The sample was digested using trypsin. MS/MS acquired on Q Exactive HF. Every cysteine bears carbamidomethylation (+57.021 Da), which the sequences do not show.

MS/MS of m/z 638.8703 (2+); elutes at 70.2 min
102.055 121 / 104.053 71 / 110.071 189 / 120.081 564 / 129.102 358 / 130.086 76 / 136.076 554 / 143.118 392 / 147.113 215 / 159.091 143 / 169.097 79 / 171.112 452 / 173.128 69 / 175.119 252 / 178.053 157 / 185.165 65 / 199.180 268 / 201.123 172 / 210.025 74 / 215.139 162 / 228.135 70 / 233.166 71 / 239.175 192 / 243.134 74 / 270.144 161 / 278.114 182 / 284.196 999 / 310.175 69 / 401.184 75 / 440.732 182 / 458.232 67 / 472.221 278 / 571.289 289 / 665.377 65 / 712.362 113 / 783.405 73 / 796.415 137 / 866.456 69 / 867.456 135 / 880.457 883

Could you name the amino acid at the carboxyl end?
It is lysine (K).

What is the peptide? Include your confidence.
GIIIPATMAVYK [0.99]

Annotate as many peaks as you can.
104.053 [imm(M)], 129.102 [y1-H2O], 130.086 [y1-NH3], 136.076 [imm(Y)], 143.118 [a2], 147.113 [y1], 169.097 [int(PA)], 171.112 [b2], 270.144 [int(PAT)], 284.196 [b3], 310.175 [y2], 401.184 [int(PATM)], 440.732 [y8(2+)], 472.221 [int(PATMA)], 571.289 [int(PATMAV)], 712.362 [y6], 783.405 [y7], 880.457 [y8]